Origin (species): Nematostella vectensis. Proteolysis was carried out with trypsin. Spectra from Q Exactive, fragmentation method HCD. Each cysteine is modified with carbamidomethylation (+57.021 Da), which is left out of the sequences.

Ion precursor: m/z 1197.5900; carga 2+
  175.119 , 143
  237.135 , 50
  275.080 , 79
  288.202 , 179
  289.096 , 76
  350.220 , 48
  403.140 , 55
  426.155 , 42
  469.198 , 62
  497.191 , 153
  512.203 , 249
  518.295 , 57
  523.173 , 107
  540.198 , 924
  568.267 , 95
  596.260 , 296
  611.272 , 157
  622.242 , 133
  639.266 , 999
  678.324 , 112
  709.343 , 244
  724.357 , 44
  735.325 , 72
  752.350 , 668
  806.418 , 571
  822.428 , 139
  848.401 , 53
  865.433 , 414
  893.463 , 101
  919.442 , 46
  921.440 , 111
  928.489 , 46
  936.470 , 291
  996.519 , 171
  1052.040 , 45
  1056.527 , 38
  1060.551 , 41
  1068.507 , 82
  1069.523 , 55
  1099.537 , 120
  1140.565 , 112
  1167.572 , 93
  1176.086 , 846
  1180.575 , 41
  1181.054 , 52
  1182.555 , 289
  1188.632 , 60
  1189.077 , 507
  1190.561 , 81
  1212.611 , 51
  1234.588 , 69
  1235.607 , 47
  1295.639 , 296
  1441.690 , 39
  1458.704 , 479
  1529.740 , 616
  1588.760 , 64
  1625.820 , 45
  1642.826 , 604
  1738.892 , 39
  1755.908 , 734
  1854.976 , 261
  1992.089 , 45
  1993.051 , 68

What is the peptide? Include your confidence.
#1 [+43.0058]-ACQHVILAYLNFDKCTELR [90%]

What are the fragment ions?
175.119 y(1), 288.202 y(2), 518.295 y(4), 678.324 y(5), 806.418 y(6), 921.440 y(7), 1068.507 y(8), 1182.555 y(9), 1295.639 y(10), 1458.704 y(11), 1529.740 y(12), 1642.826 y(13), 1755.908 y(14), 1854.976 y(15), 996.519 y(16) 2+, 1060.551 y(17) 2+, 1140.565 y(18) 2+, 275.080 b(2), 403.140 b(3), 540.198 b(4), 639.266 b(5), 752.350 b(6), 865.433 b(7), 936.470 b(8), 1099.537 b(9), 1212.611 b(10), 1588.760 b(13), 1738.892 y(14)-NH3, 1052.040 y(17)-NH3 2+, 523.173 b(4)-NH3, 622.242 b(5)-NH3, 735.325 b(6)-NH3, 848.401 b(7)-NH3, 919.442 b(8)-NH3, 512.203 a(4), 611.272 a(5), 724.357 a(6), 1189.077 p-NH3 2+, 237.135 HV internal, 289.096 CQ internal, 350.220 HVI internal, 426.155 CQH internal

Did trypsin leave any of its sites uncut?
1; cleavage was missed after K14.

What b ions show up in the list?
b2, b3, b4, b5, b6, b7, b8, b9, b10 and b13.

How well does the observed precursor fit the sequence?
By calculation the m/z is 1197.5883, which means an error of +1.4 ppm.